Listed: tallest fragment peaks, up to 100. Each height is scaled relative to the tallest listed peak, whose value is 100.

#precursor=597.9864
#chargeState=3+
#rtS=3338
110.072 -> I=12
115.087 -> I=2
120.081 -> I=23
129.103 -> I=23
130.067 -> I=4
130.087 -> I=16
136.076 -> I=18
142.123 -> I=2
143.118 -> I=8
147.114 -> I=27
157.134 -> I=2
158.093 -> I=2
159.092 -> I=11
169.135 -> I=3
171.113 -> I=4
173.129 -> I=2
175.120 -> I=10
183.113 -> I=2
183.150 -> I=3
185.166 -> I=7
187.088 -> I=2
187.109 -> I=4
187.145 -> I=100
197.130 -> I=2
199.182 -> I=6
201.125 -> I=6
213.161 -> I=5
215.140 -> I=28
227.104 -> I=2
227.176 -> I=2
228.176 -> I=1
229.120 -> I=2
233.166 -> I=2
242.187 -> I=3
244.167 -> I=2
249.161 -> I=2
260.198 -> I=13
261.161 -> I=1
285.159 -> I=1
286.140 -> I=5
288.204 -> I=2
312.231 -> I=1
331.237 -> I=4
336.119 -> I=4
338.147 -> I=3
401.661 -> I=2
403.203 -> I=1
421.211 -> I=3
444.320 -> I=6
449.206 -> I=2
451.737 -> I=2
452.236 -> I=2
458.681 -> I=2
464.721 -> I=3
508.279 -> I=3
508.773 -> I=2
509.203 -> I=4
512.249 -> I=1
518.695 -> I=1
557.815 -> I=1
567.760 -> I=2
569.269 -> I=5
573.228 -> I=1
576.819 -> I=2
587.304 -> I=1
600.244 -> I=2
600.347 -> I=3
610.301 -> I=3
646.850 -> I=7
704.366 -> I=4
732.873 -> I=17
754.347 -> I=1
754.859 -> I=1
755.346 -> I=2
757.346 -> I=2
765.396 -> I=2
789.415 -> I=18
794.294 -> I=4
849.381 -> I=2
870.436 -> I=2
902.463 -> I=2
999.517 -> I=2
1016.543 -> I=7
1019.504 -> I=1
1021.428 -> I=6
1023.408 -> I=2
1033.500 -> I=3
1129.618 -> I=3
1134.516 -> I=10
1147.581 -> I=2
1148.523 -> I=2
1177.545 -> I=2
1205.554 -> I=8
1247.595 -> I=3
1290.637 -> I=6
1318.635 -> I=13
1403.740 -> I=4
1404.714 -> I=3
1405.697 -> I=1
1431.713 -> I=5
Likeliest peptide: TLIGDYLGERDDLALK
Confidence in the match: 99%
PTMs: none; Elemental formula: C79H130N20O27; Error: -2.3 ppm; Share of listed intensity explained: 58%; Bonds covered: 10 of 15; Measured neutral mass: 1790.937 Da; Residues the ladder does not order: T1-L2, G8-D12
Fragment annotation: 129.103 -> y1-H2O | 130.087 -> y1-NH3 | 136.076 -> imm(Y) | 143.118 -> internal IG-CO | 147.114 -> y1 | 171.113 -> internal IG | 187.145 -> a2 | 197.130 -> b2-H2O | 199.182 -> internal LI-CO | 201.125 -> internal DL-CO | 215.140 -> b2 | 227.176 -> internal LI | 229.120 -> internal DL | 242.187 -> y2-H2O | 260.198 -> y2 | 286.140 -> internal IGD | 331.237 -> y3 | 336.119 -> internal GDY | 444.320 -> y4 | 449.206 -> internal IGDY | 508.773 -> y9++ | 646.850 -> y11++ | 704.366 -> y12++ | 732.873 -> y13++ | 789.415 -> y14++ | 999.517 -> y9-NH3 | 1016.543 -> y9 | 1129.618 -> y10

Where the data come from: Cleavage enzyme: trypsin. Precursor fragmentation: HCD.